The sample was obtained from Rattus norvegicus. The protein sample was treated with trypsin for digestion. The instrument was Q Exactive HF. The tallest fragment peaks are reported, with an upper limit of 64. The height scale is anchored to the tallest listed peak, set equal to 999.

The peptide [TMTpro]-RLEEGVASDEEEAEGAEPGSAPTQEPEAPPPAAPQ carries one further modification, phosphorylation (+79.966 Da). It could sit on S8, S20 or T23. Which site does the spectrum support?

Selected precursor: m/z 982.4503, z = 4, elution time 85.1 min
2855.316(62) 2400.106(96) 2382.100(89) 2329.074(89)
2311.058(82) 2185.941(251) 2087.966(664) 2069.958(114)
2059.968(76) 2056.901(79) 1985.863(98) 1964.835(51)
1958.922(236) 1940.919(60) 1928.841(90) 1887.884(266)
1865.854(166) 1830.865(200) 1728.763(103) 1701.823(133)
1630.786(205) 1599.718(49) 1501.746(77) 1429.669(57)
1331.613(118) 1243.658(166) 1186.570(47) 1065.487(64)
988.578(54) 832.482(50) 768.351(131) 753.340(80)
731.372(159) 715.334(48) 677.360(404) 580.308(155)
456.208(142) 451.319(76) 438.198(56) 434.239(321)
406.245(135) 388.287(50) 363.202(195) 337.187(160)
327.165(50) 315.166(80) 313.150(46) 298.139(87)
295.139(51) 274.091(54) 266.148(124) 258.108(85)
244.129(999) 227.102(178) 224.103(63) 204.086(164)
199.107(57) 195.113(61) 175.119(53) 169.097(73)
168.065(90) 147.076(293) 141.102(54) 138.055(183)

The modification is on S8: [TMTpro]-RLEEGVAS[Phospho]DEEEAEGAEPGSAPTQEPEAPPPAAPQ. Supporting ion data: b12+ at 1728.763, b15+ at 1985.863 and b17+ at 2185.941. Fit: S8, not S20. ion(s): b12+ at 1728.763, b15+ at 1985.863 and b17+ at 2185.941 | fits: S8 | does not fit: T23.

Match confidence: 99%
Peak identities:
141.102: int AP-CO
147.076: y1+
169.097: int AP
195.113: int PP
199.107: int PT
227.102: y2-NH3+
244.129: y2+
258.108: int QE
266.148: int APP
298.139: y3-NH3+
313.150: int PGSA
315.166: y3+
327.165: int PTQ
337.187: int PPAA
363.202: int APPP
434.239: int PPPAA
456.208: int PTQE
580.308: y6+
677.360: y7+
731.372: y8-NH3+
832.482: b4+
988.578: b6+
1243.658: b9-H3PO4+
1501.746: b11-H3PO4+
1599.718: b11+
1630.786: b12-H3PO4+
1701.823: b13-H3PO4+
1728.763: b12+
1830.865: b14-H3PO4+
1887.884: b15-H3PO4+
1928.841: b14+
1958.922: b16-H3PO4+
1985.863: b15+
2056.901: b16+
2087.966: b17-H3PO4+
2185.941: b17+
2329.074: b20-H3PO4+
2400.106: b21-H3PO4+
2855.316: b25-H3PO4+